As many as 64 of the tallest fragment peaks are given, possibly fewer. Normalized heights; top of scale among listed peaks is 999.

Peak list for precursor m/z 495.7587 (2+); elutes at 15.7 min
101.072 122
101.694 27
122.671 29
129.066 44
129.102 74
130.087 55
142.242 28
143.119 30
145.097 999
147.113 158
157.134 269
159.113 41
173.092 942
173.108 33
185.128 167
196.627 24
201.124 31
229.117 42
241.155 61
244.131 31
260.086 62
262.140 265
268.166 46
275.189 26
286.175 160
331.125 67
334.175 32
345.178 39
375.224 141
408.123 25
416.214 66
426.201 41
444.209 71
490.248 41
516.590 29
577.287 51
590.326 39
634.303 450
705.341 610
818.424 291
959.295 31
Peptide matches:
#1 TALAGSDIDK, 99%
Mods: none; Molecular formula: C41H71N11O17; Monoisotopic mass: 989.5029 Da; Precursor error: -0.1 ppm; Share of listed intensity explained: 88%; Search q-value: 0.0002
Peak labels:
| m/z | ion |
|---|---|
| 101.072 | internal-AG-CO |
| 129.066 | internal-AG |
| 129.102 | y(1)-H2O |
| 130.087 | y(1)-NH3 |
| 145.097 | a(2) |
| 147.113 | y(1) |
| 157.134 | internal-AL-CO |
| 173.092 | b(2) |
| 185.128 | internal-AL |
| 201.124 | internal-DI-CO |
| 229.117 | internal-DI |
| 244.131 | y(2)-H2O |
| 260.086 | internal-GSD |
| 262.140 | y(2) |
| 268.166 | b(3)-H2O |
| 286.175 | b(3) |
| 331.125 | internal-AGSD |
| 375.224 | y(3) |
| 490.248 | y(4) |
| 577.287 | y(5) |
| 634.303 | y(6) |
| 705.341 | y(7) |
| 818.424 | y(8) |

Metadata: Source organism: Salmo salar. Sample conditions: material: blood serum. Proteins were cut into peptides with trypsin. Acquisition: HCD on Q Exactive.